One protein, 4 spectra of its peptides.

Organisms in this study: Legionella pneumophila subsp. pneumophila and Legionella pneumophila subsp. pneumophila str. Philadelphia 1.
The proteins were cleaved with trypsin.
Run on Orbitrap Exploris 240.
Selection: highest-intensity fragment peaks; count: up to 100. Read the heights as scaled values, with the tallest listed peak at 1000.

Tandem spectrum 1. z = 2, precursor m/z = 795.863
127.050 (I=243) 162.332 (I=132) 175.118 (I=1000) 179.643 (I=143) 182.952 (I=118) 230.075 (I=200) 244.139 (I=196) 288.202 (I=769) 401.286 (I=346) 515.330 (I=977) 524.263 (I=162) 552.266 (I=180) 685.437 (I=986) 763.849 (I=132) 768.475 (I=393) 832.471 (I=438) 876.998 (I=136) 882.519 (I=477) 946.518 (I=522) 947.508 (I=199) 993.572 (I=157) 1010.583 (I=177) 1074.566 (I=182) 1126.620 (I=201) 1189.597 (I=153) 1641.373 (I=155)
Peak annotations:
  175.118 y(1) +R
  288.202 y(2) +L
  401.286 y(3) +I
  515.330 y(4) +N
  685.437 y(6) +GI
  832.471 y(7) +M(+15.99)
  946.518 y(8) +N
  1074.566 y(9) +Q
  1189.597 y(10) +D
  768.475 y(7)-CH4SO
  882.519 y(8)-CH4SO
  230.075 internal-DN
Likeliest peptide: GDNDDQNM(+15.99)GINILR
Match confidence: firm, 99%

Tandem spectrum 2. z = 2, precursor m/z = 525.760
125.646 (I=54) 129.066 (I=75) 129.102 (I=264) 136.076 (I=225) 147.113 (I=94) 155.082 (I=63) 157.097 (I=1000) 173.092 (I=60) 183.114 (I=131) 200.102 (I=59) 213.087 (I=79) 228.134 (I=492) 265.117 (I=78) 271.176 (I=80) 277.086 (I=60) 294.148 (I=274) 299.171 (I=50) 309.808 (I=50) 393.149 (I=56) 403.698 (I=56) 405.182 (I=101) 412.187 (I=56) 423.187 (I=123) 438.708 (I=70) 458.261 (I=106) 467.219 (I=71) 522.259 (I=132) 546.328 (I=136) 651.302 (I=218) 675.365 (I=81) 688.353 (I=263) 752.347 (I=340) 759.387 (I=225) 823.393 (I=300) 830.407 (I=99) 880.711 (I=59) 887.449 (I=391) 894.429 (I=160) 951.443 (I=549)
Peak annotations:
  147.113 y(1) +K
  294.148 y(2) +M(+15.99)
  423.187 y(3) +E
  522.259 y(4) +V
  651.302 y(5) +E
  752.347 y(6) +T
  823.393 y(7) +A
  894.429 y(8) +A
  951.443 y(9) +G
  157.097 b(2) +VG
  228.134 b(3) +A
  299.171 b(4) +A
  405.182 y(3)-H2O
  458.261 y(4)-CH4SO
  688.353 y(6)-CH4SO
  759.387 y(7)-CH4SO
  438.708 y(8)-H2O^2+
  887.449 y(9)-CH4SO
  467.219 y(9)-H2O^2+
  129.102 a(2)
  271.176 a(4)
  129.066 internal-GA
  155.082 internal-AT-H2O
  173.092 internal-AT
  200.102 internal-GAA
  277.086 internal-EM(+15.99)
Likeliest peptide: VGAATEVEM(+15.99)K
Match confidence: firm, 99%

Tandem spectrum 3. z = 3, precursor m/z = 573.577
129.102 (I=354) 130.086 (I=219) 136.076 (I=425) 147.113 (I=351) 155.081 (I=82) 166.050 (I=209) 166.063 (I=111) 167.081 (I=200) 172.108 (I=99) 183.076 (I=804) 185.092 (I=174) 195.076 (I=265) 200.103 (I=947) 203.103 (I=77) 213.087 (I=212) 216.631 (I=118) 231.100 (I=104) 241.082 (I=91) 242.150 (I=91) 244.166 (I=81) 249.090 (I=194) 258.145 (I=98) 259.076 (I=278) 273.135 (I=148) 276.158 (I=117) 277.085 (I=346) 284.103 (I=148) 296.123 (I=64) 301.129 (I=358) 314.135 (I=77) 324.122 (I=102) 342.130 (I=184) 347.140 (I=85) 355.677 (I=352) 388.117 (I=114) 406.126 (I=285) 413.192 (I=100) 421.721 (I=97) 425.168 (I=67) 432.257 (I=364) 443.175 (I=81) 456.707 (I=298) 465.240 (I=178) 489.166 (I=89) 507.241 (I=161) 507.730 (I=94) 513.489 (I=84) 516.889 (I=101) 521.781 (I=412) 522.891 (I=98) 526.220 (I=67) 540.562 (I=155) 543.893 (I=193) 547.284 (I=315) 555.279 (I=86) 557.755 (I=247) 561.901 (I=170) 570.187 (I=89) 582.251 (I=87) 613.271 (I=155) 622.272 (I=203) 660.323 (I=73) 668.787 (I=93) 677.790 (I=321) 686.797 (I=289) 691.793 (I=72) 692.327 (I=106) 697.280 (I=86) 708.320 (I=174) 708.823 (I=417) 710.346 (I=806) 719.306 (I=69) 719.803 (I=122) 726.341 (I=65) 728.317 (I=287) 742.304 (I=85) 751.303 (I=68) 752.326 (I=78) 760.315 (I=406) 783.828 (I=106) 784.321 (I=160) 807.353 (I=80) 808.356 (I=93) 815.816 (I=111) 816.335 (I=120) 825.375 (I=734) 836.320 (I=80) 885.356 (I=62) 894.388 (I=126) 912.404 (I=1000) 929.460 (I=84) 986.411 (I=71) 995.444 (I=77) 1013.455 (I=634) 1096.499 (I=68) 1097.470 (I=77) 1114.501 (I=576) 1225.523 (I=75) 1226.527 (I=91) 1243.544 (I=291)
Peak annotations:
  147.113 y(1) +K
  276.158 y(2) +E
  432.257 y(3) +R
  216.631 y(3)^2+
  547.284 y(4) +D
  710.346 y(5) +Y
  355.677 y(5)^2+
  825.375 y(6) +D
  413.192 y(6)^2+
  912.404 y(7) +S
  456.707 y(7)^2+
  1013.455 y(8) +T
  1114.501 y(9) +T
  557.755 y(9)^2+
  1243.544 y(10) +E
  622.272 y(10)^2+
  686.797 y(11)^2+ +E
  760.315 y(12)^2+ +M(+15.99)
  200.103 b(2) +AQ
  347.140 b(3) +M(+15.99)
  129.102 y(1)-H2O
  130.086 y(1)-NH3
  258.145 y(2)-H2O
  894.388 y(7)-H2O
  995.444 y(8)-H2O
  1096.499 y(9)-H2O
  1097.470 y(9)-NH3
  1225.523 y(10)-H2O
  1226.527 y(10)-NH3
  613.271 y(10)-H2O^2+
  677.790 y(11)-H2O^2+
  728.317 y(12)-CH4SO^2+
  751.303 y(12)-H2O^2+
  183.076 b(2)-NH3
  172.108 a(2)
  185.092 internal-TT-H2O
  203.103 internal-TT
  249.090 internal-M(+15.99)E-CO
  259.076 internal-M(+15.99)E-H2O
  277.085 internal-M(+15.99)E
  388.117 internal-M(+15.99)EE-H2O
  406.126 internal-M(+15.99)EE
  136.076 imm. Y
Likeliest peptide: AQM(+15.99)EETTSDYDREK
Match confidence: firm, 99%

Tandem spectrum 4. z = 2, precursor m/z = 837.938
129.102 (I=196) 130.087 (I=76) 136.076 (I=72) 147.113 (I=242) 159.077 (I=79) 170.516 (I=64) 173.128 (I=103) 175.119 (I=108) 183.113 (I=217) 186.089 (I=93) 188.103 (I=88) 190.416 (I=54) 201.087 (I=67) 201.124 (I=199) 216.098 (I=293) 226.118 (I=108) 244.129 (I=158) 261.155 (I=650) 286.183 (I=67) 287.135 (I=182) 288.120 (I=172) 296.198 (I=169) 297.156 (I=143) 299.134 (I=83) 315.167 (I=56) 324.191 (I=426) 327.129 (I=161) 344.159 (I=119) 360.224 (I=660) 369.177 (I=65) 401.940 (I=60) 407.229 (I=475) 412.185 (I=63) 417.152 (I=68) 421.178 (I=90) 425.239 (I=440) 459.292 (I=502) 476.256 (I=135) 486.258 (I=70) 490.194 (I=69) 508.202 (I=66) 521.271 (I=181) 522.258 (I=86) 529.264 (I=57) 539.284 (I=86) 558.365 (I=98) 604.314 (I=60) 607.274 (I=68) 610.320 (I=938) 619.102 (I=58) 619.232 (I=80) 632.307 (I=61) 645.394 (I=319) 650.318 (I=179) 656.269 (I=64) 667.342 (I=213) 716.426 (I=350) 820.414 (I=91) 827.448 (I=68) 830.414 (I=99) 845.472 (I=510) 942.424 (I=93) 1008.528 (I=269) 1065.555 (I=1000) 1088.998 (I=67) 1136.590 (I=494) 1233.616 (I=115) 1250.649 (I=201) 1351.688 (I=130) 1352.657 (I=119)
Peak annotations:
  147.113 y(1) +K
  261.155 y(2) +N
  360.224 y(3) +V
  459.292 y(4) +V
  558.365 y(5) +V
  645.394 y(6) +S
  716.426 y(7) +A
  845.472 y(8) +E
  1008.528 y(9) +Y
  1065.555 y(10) +G
  1136.590 y(11) +A
  1250.649 y(12) +N
  1351.688 y(13) +T
  324.191 b(3) +(-17.03)-QIV
  425.239 b(4) +T
  539.284 b(5) +N
  610.320 b(6) +A
  667.342 b(7) +G
  830.414 b(8) +Y
  129.102 y(1)-H2O
  130.087 y(1)-NH3
  244.129 y(2)-NH3
  1233.616 y(12)-NH3
  407.229 b(4)-H2O
  521.271 b(5)-H2O
  522.258 b(5)-NH3
  650.318 b(7)-NH3
  942.424 b(9)-NH3
  296.198 a(3)
  159.077 internal-AS
  173.128 internal-VT-CO
  183.113 internal-VT-H2O
  186.089 internal-NA
  188.103 internal-TN-CO
  201.087 internal-EA
  201.124 internal-VT
  216.098 internal-TN
  287.135 internal-TNA
  288.120 internal-EAS
  297.156 internal-VTN-H2O
  315.167 internal-VTN
  344.159 internal-TNAG
  136.076 imm. Y
Likeliest peptide: (-17.03)-QIVTNAGYEASVVVNK
Match confidence: firm, 99%

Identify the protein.
Chaperonin GroEL (groEL, Q5ZXP3, Legionella pneumophila).

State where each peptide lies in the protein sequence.
AQMEETTSDYDREK (350-363), VGAATEVEMK (380-389), GDNDDQNMGINILR (430-443), QIVTNAGYEASVVVNK (452-467).

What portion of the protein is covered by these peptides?
54 of 548 residues; coverage 10%.